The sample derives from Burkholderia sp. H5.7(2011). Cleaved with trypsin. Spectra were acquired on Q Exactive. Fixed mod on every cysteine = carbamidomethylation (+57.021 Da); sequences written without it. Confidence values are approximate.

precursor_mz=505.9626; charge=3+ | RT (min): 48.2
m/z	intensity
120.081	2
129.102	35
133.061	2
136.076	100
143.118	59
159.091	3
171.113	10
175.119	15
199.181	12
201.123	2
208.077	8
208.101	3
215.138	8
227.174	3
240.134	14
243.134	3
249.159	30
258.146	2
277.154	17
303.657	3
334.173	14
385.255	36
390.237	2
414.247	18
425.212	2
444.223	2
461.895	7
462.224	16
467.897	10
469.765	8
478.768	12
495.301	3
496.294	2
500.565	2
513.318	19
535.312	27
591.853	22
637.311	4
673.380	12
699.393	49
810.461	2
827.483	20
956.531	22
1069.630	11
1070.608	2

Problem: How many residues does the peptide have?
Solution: 12 amino acid residues.

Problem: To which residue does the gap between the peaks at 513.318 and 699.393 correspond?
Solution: A gap of 186.075 fits tryptophan (W), residue mass 186.079.

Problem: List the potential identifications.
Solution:
1) GLYLLEKWQPIR	99%

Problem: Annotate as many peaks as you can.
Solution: y1 (175.12), y3 (385.26), y4 (513.32), y5 (699.39), y6 (827.48), y6(2+) (414.25), y7 (956.53), y7(2+) (478.77), y8(2+) (535.31), y9(2+) (591.85), y10(2+) (673.38), b2 (171.11), b3 (334.17), y4-H2O (495.30), y6-NH3 (810.46), y7-H2O(2+) (469.77), a2 (143.12), internal-LL-CO (199.18), internal-LE-CO (215.14), internal-LL (227.17), internal-EK-H2O (240.13), internal-LE (243.13), internal-LY-CO (249.16), internal-EK (258.15), internal-LY (277.15), internal-LYL (390.24), internal-EKW (444.22), imm Y (136.08), imm W (159.09)

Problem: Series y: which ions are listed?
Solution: y1, y3, y4, y5, y6, y7, y8, y9 and y10.

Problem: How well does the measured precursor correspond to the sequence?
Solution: Using the theoretical m/z of 505.9609, one obtains an error of +3.3 ppm.

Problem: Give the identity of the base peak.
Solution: It is imm Y at m/z 136.076: the immonium ion of tyrosine.

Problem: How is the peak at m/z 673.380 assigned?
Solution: That peak, m/z 673.380, is y10(2+): the last 10 residues (YLLEKWQPIR), charge 2+.